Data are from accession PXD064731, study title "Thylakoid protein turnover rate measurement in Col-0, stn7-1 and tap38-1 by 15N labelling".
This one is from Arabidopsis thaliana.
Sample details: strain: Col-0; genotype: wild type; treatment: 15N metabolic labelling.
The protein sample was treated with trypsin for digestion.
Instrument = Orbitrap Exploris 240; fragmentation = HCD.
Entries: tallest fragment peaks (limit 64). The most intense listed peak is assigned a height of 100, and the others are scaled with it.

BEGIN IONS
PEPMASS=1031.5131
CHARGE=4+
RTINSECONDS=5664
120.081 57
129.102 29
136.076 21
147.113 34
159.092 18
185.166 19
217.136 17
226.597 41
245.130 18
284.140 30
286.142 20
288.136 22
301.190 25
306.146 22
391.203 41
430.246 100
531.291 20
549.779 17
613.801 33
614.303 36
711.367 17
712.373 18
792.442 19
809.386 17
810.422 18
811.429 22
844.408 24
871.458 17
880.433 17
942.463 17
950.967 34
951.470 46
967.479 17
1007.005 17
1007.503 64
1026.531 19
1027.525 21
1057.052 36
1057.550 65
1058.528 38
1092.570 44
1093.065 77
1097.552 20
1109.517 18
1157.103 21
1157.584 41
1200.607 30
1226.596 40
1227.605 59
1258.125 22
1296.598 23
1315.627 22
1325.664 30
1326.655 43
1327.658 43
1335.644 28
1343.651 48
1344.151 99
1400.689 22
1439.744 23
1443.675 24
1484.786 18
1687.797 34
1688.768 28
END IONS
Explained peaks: 430.246 y3 | 1227.605 b12 iso1 | 120.081 immonium F | 1226.596 b12 | 614.303 b12++ iso1 | 147.113 y1 | 613.801 b12++ | 1325.664 b13 | 129.102 y1-H2O | 288.136 int(TGF-H2O) | 306.146 int(TGF) | 531.291 y4 | 286.142 b3 | 1097.552 b11 | 159.092 immonium W | 711.367 b14-NH3++ | 1007.005 y17++
Matches:
1. ADVTEGPDKLAEVIGDDSQAVIC[+57.0215]ATGFRPGFDIFTPWK - 0.60
2. another sequence or form - 0.40
Precursor neutral mass: 4122.023 Da